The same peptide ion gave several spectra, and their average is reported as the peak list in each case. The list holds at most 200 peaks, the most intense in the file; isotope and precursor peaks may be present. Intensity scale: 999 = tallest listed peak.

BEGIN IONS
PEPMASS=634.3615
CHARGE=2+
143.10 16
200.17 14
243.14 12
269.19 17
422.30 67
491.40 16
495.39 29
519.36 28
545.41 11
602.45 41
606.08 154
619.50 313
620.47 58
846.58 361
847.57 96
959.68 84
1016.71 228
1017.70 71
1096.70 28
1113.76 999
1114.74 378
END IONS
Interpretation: GPPGINLPAIYR [99%]
Mods: none; Calculated mass: 1266.7085 Da; Share of listed intensity explained: 96%; Order not fixed by the main ion series: N6-L7, P8-R12
Annotation: 422.30 [b5]; 519.36 [b6-NH3]; 602.45 [y5-NH3]; 606.08 [y11++]; 619.50 [y5]; 620.47 [y5 iso1]; 846.58 [y7]; 847.57 [y7 iso1]; 959.68 [y8]; 1016.71 [y9]; 1017.70 [y9 iso1]; 1096.70 [y10-NH3]; 1113.76 [y10]; 1114.74 [y10 iso1]

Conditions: The sample comes from Zea mays. Fragmentation type: HCD. Fragment m/z values are accurate only to about 0.5.